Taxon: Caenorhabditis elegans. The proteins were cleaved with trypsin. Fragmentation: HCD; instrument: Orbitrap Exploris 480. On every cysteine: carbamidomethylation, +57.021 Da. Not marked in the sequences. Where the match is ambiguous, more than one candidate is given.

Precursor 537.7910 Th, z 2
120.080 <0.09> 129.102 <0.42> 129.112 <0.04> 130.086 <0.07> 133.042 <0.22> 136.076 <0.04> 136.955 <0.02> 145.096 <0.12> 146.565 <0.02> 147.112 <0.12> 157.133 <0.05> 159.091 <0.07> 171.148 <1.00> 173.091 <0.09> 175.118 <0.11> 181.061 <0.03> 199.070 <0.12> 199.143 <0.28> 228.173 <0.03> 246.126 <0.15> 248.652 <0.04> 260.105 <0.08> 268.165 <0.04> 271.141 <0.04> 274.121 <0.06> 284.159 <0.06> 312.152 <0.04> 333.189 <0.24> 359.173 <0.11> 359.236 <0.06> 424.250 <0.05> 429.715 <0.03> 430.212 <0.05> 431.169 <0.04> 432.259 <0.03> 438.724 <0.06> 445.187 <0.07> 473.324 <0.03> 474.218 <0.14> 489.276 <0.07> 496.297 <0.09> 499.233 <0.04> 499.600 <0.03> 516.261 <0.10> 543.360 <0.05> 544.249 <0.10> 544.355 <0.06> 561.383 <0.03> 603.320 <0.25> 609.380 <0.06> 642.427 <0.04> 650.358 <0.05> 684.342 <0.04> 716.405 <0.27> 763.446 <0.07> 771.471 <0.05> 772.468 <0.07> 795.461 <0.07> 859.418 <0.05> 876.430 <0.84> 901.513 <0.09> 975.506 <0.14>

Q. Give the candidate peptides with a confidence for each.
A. VVCINGVWK
Confidence: 0.99

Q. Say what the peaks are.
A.
129.102  y1-H2O
130.086  y1-NH3
133.042  Imm-C(cam)
147.112  y1
159.091  Imm-W
171.148  a2
199.143  b2
246.126  int CI-CO
260.105  int VC
271.141  int NGV
274.121  int CI
333.189  y2
359.173  b3
430.212  y7-NH3 2+
432.259  y3
438.724  y7 2+
445.187  int CING
489.276  y4
603.320  y5
716.405  y6
859.418  y7-NH3
876.430  y7
975.506  y8